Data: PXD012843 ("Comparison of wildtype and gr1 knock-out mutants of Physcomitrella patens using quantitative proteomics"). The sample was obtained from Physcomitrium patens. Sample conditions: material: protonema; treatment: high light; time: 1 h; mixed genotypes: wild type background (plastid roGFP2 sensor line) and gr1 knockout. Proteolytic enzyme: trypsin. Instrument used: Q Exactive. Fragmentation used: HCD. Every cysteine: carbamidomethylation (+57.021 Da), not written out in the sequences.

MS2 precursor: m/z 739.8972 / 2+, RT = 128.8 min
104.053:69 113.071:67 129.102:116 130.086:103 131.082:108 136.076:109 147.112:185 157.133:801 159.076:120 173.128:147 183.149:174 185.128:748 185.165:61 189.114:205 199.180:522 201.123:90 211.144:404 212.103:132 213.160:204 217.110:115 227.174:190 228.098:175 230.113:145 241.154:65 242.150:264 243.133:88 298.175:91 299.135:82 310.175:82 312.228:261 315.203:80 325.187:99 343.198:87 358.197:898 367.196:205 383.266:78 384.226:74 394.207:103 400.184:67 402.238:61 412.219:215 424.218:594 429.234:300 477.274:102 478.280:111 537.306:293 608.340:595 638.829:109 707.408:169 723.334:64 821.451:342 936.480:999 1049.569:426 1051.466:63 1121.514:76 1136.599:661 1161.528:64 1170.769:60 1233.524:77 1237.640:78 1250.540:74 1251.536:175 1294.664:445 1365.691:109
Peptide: LAGTSIDNVALGGYK (confident)
Mods: none; Calculated mass: 1477.7777 Da; Backbone bonds with an ion: 14 of 14; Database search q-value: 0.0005; From protein: transketolase (LOC112282252, A0A2K1KHY8); Measured neutral mass: 1477.780 Da; Termini: one end was not made by the enzyme; Stretches of unproven order: none
Fragment assignments:
129.102 → y1-H2O
130.086 → y1-NH3
131.082 → int. GT-CO
136.076 → imm(Y)
147.112 → y1
157.133 → a2
159.076 → int. GT
173.128 → int. SI-CO
185.128 → b2
201.123 → int. SI
212.103 → int. AGT-H2O
230.113 → int. AGT
242.150 → b3
310.175 → y2
315.203 → a4
325.187 → b4-H2O
343.198 → b4
367.196 → y3
400.184 → int. DNVA
412.219 → b5-H2O
424.218 → y4
537.306 → y5
608.340 → y6
638.829 → y13-H2O 2+
707.408 → y7
821.451 → y8
936.480 → y9
1049.569 → y10
1136.599 → y11
1237.640 → y12
1294.664 → y13
1365.691 → y14